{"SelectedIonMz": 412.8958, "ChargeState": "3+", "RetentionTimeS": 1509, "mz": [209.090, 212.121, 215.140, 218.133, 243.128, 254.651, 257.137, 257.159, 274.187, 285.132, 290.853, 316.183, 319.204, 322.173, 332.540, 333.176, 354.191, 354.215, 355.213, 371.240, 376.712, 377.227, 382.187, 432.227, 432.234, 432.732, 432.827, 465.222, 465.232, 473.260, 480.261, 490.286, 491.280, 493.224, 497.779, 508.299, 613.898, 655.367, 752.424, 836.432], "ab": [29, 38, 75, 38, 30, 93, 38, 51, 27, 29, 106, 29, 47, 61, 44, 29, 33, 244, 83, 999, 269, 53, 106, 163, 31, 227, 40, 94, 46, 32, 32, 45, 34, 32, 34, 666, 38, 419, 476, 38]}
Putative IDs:
* EILEPFHPVR 99%
Molecular formula: C58H89N15O15; Theoretical neutral mass: 1235.6663 Da; Mass error: -0.6 ppm; Share of listed intensity explained: 75%; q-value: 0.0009; Protein: NADH dehydrogenase [ubiquinone] 1 subunit C2 (Ndufc2, Q9CQ54); Organism: Mus musculus; Measured neutral mass: 1235.666 Da; Residues the ladder does not order: E1-I2, L3-E4, V9-R10
Interpreted peaks: 215.140 a2; 254.651 y4^2+; 257.159 y2-NH3; 274.187 y2; 285.132 int FH; 354.215 y3-NH3; 371.240 y3; 376.712 y6^2+; 382.187 int PFH; 432.227 y7-H2O^2+; 490.286 y4-H2O; 491.280 y4-NH3; 497.779 y8^2+; 508.299 y4; 655.367 y5; 752.424 y6

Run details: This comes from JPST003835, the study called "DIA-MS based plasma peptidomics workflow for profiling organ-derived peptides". Sample species: Mus musculus. Sample conditions: material: kidney; extract: endogenous peptide extract. No protease was added before measurement. These spectra were measured on timsTOF HT.